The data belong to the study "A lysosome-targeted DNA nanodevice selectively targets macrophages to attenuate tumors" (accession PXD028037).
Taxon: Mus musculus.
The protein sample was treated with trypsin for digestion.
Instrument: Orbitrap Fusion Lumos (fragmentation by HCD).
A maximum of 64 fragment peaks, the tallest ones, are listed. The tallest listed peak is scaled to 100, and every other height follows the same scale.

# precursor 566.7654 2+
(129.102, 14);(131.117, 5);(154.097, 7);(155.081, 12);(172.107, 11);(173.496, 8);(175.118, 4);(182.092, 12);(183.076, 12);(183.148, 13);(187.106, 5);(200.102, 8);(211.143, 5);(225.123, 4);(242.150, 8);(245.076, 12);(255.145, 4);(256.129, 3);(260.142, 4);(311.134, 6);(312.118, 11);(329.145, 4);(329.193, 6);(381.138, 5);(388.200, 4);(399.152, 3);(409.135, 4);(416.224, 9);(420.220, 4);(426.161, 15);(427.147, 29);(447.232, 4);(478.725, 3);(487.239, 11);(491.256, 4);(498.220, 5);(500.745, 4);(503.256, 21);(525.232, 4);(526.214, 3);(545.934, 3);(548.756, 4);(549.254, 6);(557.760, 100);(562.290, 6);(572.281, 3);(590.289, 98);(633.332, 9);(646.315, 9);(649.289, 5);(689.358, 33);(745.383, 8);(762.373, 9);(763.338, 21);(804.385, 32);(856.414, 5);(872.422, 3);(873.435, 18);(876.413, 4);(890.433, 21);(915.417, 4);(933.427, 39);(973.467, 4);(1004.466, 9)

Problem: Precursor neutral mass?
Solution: The calculation (m/z − 1.00728) × 2 returns 1131.516 Da.

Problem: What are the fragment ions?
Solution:
* 175.118 = y_1 +R
* 329.193 = y_3 +GP
* 416.224 = y_4 +S
* 503.256 = y_5 +S
* 590.289 = y_6 +S
* 689.358 = y_7 +V
* 804.385 = y_8 +D
* 933.427 = y_9 +E
* 1004.466 = y_10 +A
* 200.102 = b_2 +QA
* 329.145 = b_3 +E
* 255.145 = y_2-NH3
* 572.281 = y_6-H2O
* 915.417 = y_9-H2O
* 182.092 = b_2-H2O
* 183.076 = b_2-NH3
* 311.134 = b_3-H2O
* 312.118 = b_3-NH3
* 426.161 = b_4-H2O
* 427.147 = b_4-NH3
* 525.232 = b_5-H2O
* 526.214 = b_5-NH3
* 172.107 = a_2
* 557.760 = precursor-H2O²⁺
* 155.081 = internal-GP
* 187.106 = internal-VS
* 245.076 = internal-ED

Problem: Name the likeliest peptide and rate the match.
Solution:
- QAEDVSSSGPR, confident
Likely also present: LQQEAAATGSR [z=2] - b_2 242.150, y_4 420.220, y_5 491.256, y_6 562.290, y_7 633.332, y_8 762.373, y_9 890.433